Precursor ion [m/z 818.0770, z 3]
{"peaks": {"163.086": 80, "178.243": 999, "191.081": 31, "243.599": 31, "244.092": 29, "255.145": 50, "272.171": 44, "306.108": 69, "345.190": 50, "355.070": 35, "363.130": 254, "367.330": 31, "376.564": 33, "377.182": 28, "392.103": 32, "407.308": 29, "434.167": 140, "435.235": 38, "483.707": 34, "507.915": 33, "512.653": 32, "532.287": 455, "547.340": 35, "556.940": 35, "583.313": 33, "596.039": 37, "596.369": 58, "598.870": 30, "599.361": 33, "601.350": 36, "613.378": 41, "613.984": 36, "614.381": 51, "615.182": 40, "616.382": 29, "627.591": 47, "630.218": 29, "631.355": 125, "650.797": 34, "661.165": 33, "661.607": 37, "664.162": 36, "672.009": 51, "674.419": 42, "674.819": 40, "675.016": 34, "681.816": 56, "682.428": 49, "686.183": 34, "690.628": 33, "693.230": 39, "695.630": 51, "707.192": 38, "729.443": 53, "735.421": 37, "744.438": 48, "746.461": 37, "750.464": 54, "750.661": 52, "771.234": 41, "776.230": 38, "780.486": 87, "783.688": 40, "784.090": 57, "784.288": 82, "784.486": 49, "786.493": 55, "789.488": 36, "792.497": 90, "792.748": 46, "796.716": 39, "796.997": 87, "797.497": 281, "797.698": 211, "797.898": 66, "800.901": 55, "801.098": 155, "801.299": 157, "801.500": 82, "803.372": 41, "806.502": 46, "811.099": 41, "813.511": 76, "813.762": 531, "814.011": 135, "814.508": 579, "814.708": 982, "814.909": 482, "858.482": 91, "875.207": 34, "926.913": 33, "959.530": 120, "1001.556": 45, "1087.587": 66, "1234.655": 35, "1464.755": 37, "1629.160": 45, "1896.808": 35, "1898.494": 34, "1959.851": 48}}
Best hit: [Carbamyl]-FDGALNVDLTEFQTNLVPYPR, 90%
PTMs: carbamylation on the N-terminus; Molecular formula: C111H166N28O35; Precursor error: +0.9 ppm; Bond coverage: 14 of 20; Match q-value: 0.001; Residues whose order the peaks leave open: L5-L9, T10-E11, P20-R21
Interpreted peaks: y2 (272.171) | y3 (435.235) | y4 (532.287) | y5 (631.355) | y6 (744.438) | y7 (858.482) | y8 (959.530) | y9 (1087.587) | y10 (1234.655) | y12 (1464.755) | b1 (191.081) | b2 (306.108) | b3 (363.130) | b4 (434.167) | y2-NH3 (255.145) | a1 (163.086)

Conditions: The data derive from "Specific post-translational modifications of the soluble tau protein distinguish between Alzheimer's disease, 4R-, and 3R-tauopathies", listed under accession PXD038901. The sample was sourced from Homo sapiens. The sample: material: post mortem brain cortex. Protease used: trypsin. Precursors were fragmented using HCD; instrument: Orbitrap Fusion Lumos.